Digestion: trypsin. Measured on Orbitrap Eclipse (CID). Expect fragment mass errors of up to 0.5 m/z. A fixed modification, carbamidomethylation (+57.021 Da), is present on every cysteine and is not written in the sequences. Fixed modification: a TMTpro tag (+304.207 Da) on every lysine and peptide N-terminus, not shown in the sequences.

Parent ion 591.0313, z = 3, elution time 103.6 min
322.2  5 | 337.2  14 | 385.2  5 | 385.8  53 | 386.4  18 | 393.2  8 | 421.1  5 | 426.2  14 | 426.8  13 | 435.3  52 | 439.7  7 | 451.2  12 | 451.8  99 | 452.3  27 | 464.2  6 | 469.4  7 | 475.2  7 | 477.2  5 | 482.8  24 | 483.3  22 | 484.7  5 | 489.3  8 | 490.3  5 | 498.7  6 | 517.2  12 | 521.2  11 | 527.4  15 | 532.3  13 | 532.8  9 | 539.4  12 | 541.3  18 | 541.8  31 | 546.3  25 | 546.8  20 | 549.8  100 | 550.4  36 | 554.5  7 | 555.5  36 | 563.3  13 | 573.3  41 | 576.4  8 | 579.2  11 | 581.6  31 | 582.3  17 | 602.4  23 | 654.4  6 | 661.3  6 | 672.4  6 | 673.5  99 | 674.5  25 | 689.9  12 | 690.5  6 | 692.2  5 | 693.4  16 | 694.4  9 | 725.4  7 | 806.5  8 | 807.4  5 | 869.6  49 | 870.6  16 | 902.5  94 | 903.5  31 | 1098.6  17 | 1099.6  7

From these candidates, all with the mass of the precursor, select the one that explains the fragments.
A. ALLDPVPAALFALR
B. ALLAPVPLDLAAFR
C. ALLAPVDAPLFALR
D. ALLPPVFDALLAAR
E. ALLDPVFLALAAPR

Answer: B
Matching the b and y ions to the spectrum gives 4 for A, 12 for B, 8 for C, 2 for D and 3 for E.

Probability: 0.99
Peaks accounted for: y2 (322.2), y3 (393.2), y4 (464.2), y6 (692.2), y8 (902.5), y8^2 (451.8), y10 (1098.6), y10^2 (549.8), b2 (489.3), b3 (602.4), b4 (673.5), b5^2 (385.8), b6 (869.6), b6^2 (435.3), b10^2 (654.4), b12^2 (725.4), y11-H2O^2 (576.4), b4 13C (674.5), b6 13C (870.6), y8 13C (903.5), y10 13C (1099.6)